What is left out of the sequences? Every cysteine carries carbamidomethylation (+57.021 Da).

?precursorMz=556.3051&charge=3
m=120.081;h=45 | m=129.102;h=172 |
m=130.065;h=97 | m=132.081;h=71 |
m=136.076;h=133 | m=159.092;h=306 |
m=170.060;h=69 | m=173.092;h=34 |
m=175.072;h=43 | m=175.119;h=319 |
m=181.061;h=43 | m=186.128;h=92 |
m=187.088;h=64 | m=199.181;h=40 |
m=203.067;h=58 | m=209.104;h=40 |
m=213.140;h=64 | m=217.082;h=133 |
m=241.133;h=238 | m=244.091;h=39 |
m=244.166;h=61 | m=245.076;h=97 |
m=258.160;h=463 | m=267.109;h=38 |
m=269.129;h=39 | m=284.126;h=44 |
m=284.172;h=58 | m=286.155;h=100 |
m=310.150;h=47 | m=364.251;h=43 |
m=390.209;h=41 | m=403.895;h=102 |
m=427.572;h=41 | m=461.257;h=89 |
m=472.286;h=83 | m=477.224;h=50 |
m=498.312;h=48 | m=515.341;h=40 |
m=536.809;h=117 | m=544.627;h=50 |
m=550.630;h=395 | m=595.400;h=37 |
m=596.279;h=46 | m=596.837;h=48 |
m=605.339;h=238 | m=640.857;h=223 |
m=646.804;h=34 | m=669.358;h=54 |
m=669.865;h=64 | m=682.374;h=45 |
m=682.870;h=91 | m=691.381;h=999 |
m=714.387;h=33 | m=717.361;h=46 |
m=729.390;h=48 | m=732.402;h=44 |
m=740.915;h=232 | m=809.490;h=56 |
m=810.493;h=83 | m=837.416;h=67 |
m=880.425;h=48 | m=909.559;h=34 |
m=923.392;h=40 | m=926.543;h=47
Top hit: WVTAHESELVALRR (99%)
Calculated mass: 1665.8951 Da; Explained intensity: 63%; Bonds covered: 9 of 13; Species: Frankia alni; Residues the ladder does not order: S7-E8, L9-V10, A11-R13
Annotation: imm. W (159.092), internal TA (173.092), y1 (175.119), internal AH (209.104), internal ES (217.082), a2 (258.160), internal HE (267.109), b2 (286.155), internal TAH (310.150), y6++ (364.251), y11+++ (427.572), y12+++ (461.257), y8++ (472.286), y4-NH3 (498.312), y4 (515.341), y9++ (536.809), prec-NH3+++ (550.630), y10++ (605.339), y11++ (640.857), y12-H2O++ (682.374), y12-NH3++ (682.870), y12++ (691.381), y13-NH3++ (732.402), y13++ (740.915), y8-NH3 (926.543)

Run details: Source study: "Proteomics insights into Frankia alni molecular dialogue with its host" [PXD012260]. The sample analysed here came from Frankia alni ACN14a. Sample conditions: strain: ACN14a. The digestion used trypsin. Data were collected on Q Exactive.